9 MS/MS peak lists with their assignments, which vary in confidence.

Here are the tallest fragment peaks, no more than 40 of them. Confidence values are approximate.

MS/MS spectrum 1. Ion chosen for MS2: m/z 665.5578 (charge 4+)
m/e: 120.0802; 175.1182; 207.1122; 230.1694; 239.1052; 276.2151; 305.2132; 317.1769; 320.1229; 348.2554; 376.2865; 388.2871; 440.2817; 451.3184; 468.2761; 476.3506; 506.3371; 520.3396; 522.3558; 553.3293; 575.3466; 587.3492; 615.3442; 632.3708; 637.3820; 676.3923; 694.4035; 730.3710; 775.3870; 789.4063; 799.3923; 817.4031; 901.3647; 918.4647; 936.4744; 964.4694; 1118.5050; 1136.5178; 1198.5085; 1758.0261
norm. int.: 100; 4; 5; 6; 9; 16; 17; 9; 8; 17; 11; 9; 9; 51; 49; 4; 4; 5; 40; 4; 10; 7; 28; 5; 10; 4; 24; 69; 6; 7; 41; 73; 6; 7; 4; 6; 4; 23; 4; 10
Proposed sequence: none found
Measured neutral mass: 2658.202 Da

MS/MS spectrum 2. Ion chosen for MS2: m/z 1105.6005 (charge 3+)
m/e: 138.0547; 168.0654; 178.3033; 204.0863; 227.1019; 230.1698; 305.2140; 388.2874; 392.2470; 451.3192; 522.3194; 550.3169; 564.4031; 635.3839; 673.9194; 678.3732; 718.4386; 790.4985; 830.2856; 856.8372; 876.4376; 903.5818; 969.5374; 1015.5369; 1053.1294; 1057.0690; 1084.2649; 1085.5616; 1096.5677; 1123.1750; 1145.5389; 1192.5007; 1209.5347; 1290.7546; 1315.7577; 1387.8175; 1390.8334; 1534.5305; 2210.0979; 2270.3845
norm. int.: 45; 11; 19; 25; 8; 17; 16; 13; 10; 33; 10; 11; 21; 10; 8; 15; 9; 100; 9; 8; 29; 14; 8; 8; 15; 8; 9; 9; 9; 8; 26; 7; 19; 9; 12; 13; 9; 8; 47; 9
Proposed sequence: [TMTpro]-SSAQM[Oxidation]DGPDPSK[TMTpro]TPSASAALPELK[TMTpro] selected as M+1
Posterior probability: 80%
Other contenders: [TMTpro]-SSAQMDGP[Oxidation]DPSK[TMTpro]TPSASAALPELK[TMTpro] selected as M+1 - 10%
Protein's organism: Mus musculus
Measured neutral mass: 3313.780 Da (M+1 peak)
Ion assignments under the best match: 227.1019 = PE internal, 305.2140 = whole tag, 392.2470 = b1, 451.3192 = y1, 522.3194 = a3, 550.3169 = b3, 564.4031 = y2, 678.3732 = b4, 718.4386 = PSK[TMTpro]T internal, 790.4985 = y4, 876.4376 = b6-CH4SO, 903.5818 = y5, 1053.1294 = y15^2+, 1145.5389 = b9-CH4SO, 1192.5007 = b9-NH3, 1209.5347 = b9, 1290.7546 = y10, 1387.8175 = y11

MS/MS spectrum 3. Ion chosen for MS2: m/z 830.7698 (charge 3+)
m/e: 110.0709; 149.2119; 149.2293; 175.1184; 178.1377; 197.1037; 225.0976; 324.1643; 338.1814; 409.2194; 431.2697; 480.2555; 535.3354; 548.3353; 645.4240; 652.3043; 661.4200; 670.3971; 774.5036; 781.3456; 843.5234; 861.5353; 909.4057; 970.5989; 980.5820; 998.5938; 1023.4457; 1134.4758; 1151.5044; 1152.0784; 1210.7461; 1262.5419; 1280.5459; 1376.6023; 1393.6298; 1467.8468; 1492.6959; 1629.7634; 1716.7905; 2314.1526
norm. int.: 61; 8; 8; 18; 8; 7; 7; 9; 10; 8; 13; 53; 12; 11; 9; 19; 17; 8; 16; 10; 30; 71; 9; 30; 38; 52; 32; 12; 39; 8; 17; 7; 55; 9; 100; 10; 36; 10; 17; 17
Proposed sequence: unidentified
Measured neutral mass: 2489.288 Da

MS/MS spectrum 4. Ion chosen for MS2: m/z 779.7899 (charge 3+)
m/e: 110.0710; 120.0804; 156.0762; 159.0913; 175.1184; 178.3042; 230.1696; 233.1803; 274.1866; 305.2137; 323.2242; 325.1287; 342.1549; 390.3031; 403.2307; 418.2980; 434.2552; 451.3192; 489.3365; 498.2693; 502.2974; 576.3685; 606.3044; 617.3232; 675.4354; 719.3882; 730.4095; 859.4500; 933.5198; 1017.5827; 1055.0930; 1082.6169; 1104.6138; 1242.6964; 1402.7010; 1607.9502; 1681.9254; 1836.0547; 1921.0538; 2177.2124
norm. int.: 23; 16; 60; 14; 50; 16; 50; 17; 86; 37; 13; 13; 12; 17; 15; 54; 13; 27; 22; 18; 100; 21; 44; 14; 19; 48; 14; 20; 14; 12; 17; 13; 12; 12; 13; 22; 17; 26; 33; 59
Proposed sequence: [TMTpro]-LASVEELK[TMTpro]EIDVEVR
Posterior probability: 99%
Other contenders: n/a
Monoisotopic mass: 2336.3448 Da
Precursor error: +1.3 ppm
Protein's organism: Mus musculus
Measured neutral mass: 2336.348 Da
Specificity: one end was not made by the enzyme
Ion assignments: 175.1184 = y1, 274.1866 = y2, 305.2137 = whole tag, 390.3031 = a1, 403.2307 = y3, 418.2980 = b1, 489.3365 = b2, 502.2974 = y4, 576.3685 = b3, 617.3232 = y5, 675.4354 = b4, 730.4095 = y6, 859.4500 = y7, 933.5198 = b6, 1607.9502 = b9, 1836.0547 = b11

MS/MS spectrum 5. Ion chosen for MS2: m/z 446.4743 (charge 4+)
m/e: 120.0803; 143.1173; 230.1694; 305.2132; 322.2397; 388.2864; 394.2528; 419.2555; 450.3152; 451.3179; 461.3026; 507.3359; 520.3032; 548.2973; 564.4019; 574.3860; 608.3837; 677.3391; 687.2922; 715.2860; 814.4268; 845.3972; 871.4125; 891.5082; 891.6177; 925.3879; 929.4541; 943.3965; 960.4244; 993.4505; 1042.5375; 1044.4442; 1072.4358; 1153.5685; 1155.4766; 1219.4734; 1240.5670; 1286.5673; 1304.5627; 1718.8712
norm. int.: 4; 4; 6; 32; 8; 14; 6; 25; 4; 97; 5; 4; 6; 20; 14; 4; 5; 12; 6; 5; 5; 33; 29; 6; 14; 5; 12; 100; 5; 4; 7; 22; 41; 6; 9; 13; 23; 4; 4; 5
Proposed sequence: [TMTpro]-NEEIDEM[Oxidation]IK[TMTpro] with a calcium ion in place of two protons (+37.947 Da) (unlocalised)
Posterior probability: 90%
Other contenders: n/a
Protein's organism: Mus musculus
Measured neutral mass: 1781.868 Da
Ion assignments: 305.2132 = whole tag, 419.2555 = b1, 451.3179 = y1, 520.3032 = a2, 548.2973 = b2, 564.4019 = y2, 677.3391 = b3, 814.4268 = y4-CH4SO, 929.4541 = y5-CH4SO, 993.4505 = y5, 1042.5375 = y6-CH4SO, 1044.4442 = a6, 1072.4358 = b6, 1155.4766 = b7-CH4SO, 1219.4734 = b7

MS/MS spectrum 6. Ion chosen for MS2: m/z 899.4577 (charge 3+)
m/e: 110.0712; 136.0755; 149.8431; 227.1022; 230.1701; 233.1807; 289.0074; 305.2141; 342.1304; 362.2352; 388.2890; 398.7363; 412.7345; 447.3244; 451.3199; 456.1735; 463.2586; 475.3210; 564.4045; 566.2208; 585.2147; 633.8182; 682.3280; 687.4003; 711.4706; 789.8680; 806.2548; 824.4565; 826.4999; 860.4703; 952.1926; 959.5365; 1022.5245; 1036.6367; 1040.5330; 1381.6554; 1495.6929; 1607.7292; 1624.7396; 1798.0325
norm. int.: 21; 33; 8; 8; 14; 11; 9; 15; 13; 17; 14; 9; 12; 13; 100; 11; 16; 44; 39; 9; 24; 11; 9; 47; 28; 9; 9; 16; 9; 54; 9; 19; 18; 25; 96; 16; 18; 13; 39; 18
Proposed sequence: [+304.2071]-GLPDHTDPEDNEIVC[+45.9877]FLK[+304.2071]
Posterior probability: 90%
Other contenders: n/a
Protein's organism: Mus musculus
Measured neutral mass: 2695.351 Da
Ion assignments: 110.0712 = imm H, 227.1022 = PE internal, 305.2141 = whole tag, 342.1304 = DPE internal, 362.2352 = b1, 412.7345 = b5^2+, 447.3244 = a2, 451.3199 = y1, 456.1735 = PEDN internal, 463.2586 = b6^2+, 475.3210 = b2, 564.4045 = y2, 566.2208 = PDHTD internal, 585.2147 = PEDNE internal, 633.8182 = b9^2+, 682.3280 = b10-H2O^2+, 687.4003 = b4, 711.4706 = y3, 824.4565 = b5, 860.4703 = y4, 959.5365 = y5, 1022.5245 = b7-H2O, 1040.5330 = b7, 1381.6554 = b10, 1495.6929 = b11, 1624.7396 = b12

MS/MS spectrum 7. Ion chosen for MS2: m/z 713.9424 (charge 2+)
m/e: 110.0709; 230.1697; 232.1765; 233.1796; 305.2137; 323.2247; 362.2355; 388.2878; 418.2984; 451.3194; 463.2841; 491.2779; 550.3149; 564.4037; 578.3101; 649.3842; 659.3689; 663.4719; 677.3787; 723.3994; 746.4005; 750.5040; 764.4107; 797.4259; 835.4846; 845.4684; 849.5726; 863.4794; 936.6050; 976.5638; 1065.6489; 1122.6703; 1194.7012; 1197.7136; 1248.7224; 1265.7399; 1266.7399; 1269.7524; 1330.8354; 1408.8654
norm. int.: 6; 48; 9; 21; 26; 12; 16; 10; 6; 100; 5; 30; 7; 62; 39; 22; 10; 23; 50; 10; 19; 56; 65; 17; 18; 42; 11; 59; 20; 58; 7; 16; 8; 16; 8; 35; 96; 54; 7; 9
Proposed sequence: [TMTpro]-GESVSVIK[TMTpro]
Posterior probability: 99%
Other contenders: n/a
Monoisotopic mass: 1425.8688 Da
Precursor error: +1.0 ppm
Measured neutral mass: 1425.870 Da
Specificity: one end was not made by the enzyme
Ion assignments: 305.2137 = whole tag, 362.2355 = b1, 451.3194 = y1, 463.2841 = a2, 491.2779 = b2, 550.3149 = a3, 564.4037 = y2, 578.3101 = b3, 649.3842 = a4, 659.3689 = b4-H2O, 663.4719 = y3, 677.3787 = b4, 746.4005 = b5-H2O, 750.5040 = y4, 764.4107 = b5, 835.4846 = a6, 845.4684 = b6-H2O, 849.5726 = y5, 863.4794 = b6, 936.6050 = y6, 976.5638 = b7, 1065.6489 = y7

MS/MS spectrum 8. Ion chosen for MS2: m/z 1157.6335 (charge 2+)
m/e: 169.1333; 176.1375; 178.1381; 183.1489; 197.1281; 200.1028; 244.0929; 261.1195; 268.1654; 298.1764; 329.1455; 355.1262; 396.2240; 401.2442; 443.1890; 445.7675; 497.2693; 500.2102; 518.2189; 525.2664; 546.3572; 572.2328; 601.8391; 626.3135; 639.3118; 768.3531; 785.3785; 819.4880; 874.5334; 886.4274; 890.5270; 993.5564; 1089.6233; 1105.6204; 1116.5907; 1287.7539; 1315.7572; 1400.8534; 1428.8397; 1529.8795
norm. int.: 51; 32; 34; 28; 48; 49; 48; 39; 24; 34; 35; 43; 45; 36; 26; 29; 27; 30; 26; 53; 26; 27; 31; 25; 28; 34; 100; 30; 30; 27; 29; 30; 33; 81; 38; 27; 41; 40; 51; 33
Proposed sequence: unassigned
Measured neutral mass: 2313.252 Da

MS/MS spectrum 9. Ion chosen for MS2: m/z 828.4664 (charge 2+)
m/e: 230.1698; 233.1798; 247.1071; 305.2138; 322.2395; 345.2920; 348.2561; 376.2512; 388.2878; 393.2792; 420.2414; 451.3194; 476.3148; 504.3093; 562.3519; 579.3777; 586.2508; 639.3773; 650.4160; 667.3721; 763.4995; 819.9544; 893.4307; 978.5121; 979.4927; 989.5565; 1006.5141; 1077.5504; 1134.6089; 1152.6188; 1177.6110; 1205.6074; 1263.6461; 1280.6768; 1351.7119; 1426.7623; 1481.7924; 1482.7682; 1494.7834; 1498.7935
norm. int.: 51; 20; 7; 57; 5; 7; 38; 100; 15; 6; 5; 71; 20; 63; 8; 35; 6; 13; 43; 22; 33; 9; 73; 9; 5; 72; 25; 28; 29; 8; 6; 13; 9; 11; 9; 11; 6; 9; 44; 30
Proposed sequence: [TMTpro]-AQYED[Dehydrated]IAQK[TMTpro]
Posterior probability: 45%
Other contenders: [TMTpro]-AQYE[Dehydrated]DIAQK[TMTpro] - 45%
Measured neutral mass: 1654.918 Da
Ion assignments under the best match: 305.2138 = whole tag, 348.2561 = a1, 376.2512 = b1, 451.3194 = y1, 476.3148 = a2, 504.3093 = b2, 562.3519 = y2-NH3, 579.3777 = y2, 639.3773 = a3, 650.4160 = y3, 667.3721 = b3, 763.4995 = y4, 819.9544 = precursor-NH3^2+, 893.4307 = b5, 989.5565 = y6, 1006.5141 = b6, 1077.5504 = b7, 1134.6089 = y7-H2O, 1152.6188 = y7, 1177.6110 = a8, 1205.6074 = b8, 1263.6461 = y8-NH3, 1280.6768 = y8

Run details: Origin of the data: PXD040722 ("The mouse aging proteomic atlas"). The sample was sourced from Mus musculus. Enzyme: trypsin. The measurements were made on Orbitrap Fusion Lumos.